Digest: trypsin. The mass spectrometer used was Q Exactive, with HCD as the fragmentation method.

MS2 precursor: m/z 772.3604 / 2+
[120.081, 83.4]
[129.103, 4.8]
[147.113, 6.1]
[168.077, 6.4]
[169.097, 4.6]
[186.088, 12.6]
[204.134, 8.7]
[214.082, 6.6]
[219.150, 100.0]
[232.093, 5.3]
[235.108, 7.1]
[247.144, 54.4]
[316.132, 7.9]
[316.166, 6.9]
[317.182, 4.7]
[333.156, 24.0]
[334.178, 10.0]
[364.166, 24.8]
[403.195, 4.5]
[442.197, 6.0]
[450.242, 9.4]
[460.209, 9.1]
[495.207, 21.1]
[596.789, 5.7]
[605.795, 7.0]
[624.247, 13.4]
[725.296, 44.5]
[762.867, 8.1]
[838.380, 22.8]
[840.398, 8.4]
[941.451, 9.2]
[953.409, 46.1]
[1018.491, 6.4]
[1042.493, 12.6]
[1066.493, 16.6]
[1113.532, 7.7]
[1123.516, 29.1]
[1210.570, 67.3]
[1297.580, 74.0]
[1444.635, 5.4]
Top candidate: VFSSGLDITEMC[Carbamidomethyl]GK (0.99)
Chemical formula: C65H106N16O23S2; Precursor mass error: +0.3 ppm; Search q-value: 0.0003; Neutral mass: 1542.706 Da; Order taken from the database: none
Assignments: immonium F = 120.081; y1-H2O = 129.103; y1 = 147.113; y2 = 204.134; int. SSG-H2O = 214.082; a2 = 219.150; int. SSG = 232.093; int. FS = 235.108; b2 = 247.144; b3-H2O = 316.166; b3 = 334.178; y3 = 364.166; b4-H2O = 403.195; y4 = 495.207; y5 = 624.247; y6 = 725.296; y7 = 838.380; y8 = 953.409; y9 = 1066.493; y10 = 1123.516; y12 = 1297.580; y13 = 1444.635
Further peaks fit a co-eluting peptide: QGFPATTFQDFQR/2 at m/z 771.87, with b2 = 186.088; b3 = 333.156; y6 = 840.398; y7 = 941.451; y8 = 1042.493; y9 = 1113.532